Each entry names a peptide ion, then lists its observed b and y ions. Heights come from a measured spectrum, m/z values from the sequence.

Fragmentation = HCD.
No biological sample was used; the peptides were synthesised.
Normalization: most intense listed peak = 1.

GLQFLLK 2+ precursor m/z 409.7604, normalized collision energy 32
147.1128 0.57 [y1]
171.1128 0.66 [b2]
260.1969 0.54 [y2]
299.1714 0.15 [b3]
373.2809 0.28 [y3]
381.2496 0.04 [y6++]
446.2398 0.03 [b4]
520.3494 0.60 [y4]
559.3239 0.02 [b5]
648.4079 1.00 [y5]
672.4079 0.06 [b6]

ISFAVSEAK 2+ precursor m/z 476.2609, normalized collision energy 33
147.1128 1.00 [y1]
201.1234 0.24 [b2]
218.1499 0.06 [y2]
348.1918 0.17 [b3]
434.2245 0.10 [y4]
518.2973 0.17 [b5]
533.2930 0.08 [y5]
604.3301 0.15 [y6]
605.3293 0.13 [b6]
751.3985 0.09 [y7]
838.4305 0.12 [y8]

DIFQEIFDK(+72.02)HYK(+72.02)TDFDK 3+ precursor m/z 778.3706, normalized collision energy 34
147.1128 0.53 [y1]
205.1077 0.14 [y3++]
229.1183 1.00 [b2]
262.1397 0.66 [y2]
376.1867 0.27 [b3]
409.2082 0.65 [y3]
504.2453 0.09 [b4]
524.2351 0.34 [y4]
563.2642 0.18 [y8++]
625.2828 0.36 [y5]
633.2878 0.12 [b5]
663.3223 0.53 [y9++]
720.8357 0.32 [y10++]
794.3699 0.81 [y11++]
825.3989 0.49 [y6]
850.9119 0.44 [y12++]
915.4332 0.60 [y13++]
962.9518 0.11 [b14++]
988.4622 0.76 [y7]
1052.9967 0.25 [y15++]
1125.5211 0.62 [y8]
1325.6372 0.26 [y9]
1440.6642 0.30 [y10]
1587.7325 0.31 [y11]

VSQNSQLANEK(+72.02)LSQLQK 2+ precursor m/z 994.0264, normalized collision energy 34
147.1128 0.32 [y1]
275.1714 0.23 [y2]
315.1663 0.10 [b3]
388.2554 0.33 [y3]
429.2092 0.13 [b4]
516.2413 0.19 [b5]
516.3140 0.26 [y4]
603.3461 1.00 [y5]
644.2998 0.09 [b6]
716.4301 0.45 [y6]
757.3839 0.07 [b7]
828.4210 0.09 [b8]
916.5462 0.35 [y7]
1045.5887 0.21 [y8]
1159.6317 0.53 [y9]
1230.6688 0.94 [y10]
1343.7529 0.50 [y11]
1558.8435 0.12 [y13]
1672.8865 0.14 [y14]

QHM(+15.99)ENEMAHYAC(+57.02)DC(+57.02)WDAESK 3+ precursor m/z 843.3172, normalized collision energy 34
147.1128 0.45 [y1]
234.1448 1.00 [y2]
363.1874 0.24 [y3]
434.2245 0.48 [y4]
549.2515 0.35 [y5]